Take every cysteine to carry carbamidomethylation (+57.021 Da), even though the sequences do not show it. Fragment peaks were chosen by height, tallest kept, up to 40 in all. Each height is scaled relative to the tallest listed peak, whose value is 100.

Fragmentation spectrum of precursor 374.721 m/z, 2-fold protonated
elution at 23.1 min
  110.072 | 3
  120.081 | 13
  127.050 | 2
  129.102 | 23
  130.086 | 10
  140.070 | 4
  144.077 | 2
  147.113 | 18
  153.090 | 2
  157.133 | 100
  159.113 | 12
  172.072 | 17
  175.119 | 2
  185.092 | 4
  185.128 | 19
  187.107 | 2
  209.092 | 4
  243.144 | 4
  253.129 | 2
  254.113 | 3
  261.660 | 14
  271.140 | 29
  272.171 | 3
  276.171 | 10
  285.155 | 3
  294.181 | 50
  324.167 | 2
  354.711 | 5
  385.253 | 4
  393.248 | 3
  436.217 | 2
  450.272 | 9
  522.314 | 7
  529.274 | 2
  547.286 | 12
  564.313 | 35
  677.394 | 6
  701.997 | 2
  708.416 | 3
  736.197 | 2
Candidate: ALNGVFK
Estimated confidence: very strong
Modifications: none
Chemical formula: C35H57N9O9
Monoisotopic mass: 747.4279 Da
Intensity explained: 80%
Precursor neutral mass: 747.427 Da
Residues whose order the peaks leave open: none
Peak identities:
- 120.081: imm(F)
- 129.102: y1-H2O
- 130.086: y1-NH3
- 144.077: internal-NG-CO
- 147.113: y1
- 157.133: a2
- 172.072: internal-NG
- 185.128: b2
- 271.140: internal-NGV
- 276.171: y2-H2O
- 285.155: internal-LNG
- 294.181: y2
- 393.248: y3
- 450.272: y4
- 547.286: y5-NH3
- 564.313: y5
- 677.394: y6

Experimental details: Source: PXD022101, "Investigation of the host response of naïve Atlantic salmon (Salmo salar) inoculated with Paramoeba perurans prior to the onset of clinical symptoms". Species: Salmo salar. Experimental condition: material: blood serum. Proteins were digested with trypsin. Instrument: Q Exactive (fragmentation by HCD).